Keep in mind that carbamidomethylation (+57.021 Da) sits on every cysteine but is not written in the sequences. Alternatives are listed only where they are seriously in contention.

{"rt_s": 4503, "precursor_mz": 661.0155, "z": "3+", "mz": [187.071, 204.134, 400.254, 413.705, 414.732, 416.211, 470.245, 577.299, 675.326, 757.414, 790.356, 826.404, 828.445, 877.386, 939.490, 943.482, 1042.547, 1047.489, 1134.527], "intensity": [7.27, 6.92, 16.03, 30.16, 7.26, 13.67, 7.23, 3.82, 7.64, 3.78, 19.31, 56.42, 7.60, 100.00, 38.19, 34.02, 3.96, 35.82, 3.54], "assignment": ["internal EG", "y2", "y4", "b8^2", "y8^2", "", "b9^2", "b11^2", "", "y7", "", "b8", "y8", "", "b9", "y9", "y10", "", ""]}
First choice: TPVREGADIVDANDKPVGK
Posterior probability: 90%
PTMs: none
Calculated monoisotopic mass: 1980.0276 Da
Mass error: -1.5 ppm
Backbone bonds with an ion: 7 of 18
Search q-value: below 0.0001
Source protein: aminomethyltransferase (gcvT-I, Q88P67)
Species: Pseudomonas putida
Order not shown by the fragments: T1-D8, N13-K15, P16-V17, G18-K19
Further peaks fit a co-eluting peptide: ANSGLSDEEIER/2 at m/z 660.31, with y5 675.326, y6 790.356, y7 877.386, y9 1047.489, y10 1134.527

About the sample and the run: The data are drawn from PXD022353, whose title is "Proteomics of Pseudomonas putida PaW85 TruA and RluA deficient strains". Sample: Pseudomonas putida KT2440. Sample details: strain: PaW85 (KT2440 isogenic); material: whole cells; genotype: wild type; medium: M9 glucose + casamino acids; time: mid-log phase. The protein sample was treated with trypsin for digestion. Instrument: LTQ Orbitrap XL.